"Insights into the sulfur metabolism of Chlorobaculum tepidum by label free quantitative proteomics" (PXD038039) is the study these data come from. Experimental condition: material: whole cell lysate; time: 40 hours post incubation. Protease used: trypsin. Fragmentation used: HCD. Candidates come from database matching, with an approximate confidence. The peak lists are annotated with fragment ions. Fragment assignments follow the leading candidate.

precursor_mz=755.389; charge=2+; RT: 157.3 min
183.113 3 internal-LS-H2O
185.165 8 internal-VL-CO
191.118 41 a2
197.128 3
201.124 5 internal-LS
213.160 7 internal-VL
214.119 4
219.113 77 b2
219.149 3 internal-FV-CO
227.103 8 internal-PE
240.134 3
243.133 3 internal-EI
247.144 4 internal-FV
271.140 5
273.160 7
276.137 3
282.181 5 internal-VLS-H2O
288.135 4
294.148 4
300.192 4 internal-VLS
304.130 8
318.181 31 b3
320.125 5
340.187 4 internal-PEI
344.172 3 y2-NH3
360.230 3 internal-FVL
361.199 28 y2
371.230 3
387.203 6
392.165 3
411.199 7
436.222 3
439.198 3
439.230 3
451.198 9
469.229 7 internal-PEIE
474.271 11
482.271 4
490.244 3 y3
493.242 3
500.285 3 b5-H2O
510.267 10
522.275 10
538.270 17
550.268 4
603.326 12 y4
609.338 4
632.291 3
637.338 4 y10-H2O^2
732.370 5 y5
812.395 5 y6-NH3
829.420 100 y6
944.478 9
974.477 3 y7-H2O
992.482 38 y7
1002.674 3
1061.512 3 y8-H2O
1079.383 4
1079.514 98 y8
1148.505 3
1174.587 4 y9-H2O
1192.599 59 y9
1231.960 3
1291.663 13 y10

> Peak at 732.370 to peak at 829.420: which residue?
The step is 97.050; proline (P) has residue mass 97.053 and matches it.

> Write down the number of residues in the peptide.
It contains 12 residues.

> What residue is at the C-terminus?
R = arginine.

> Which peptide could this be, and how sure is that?
AFVLSYPEIEWR - 0.99

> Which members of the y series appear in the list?
y2, y3, y4, y5, y6, y7, y8, y9 and y10.

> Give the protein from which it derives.
DNA mismatch repair protein MutL (mutL, Q8KAX3), residues 177 to 188.

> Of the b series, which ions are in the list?
b2 and b3.

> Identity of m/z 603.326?
That's y4 at m/z 603.326, in other words the last 4 residues (IEWR), charge 1+.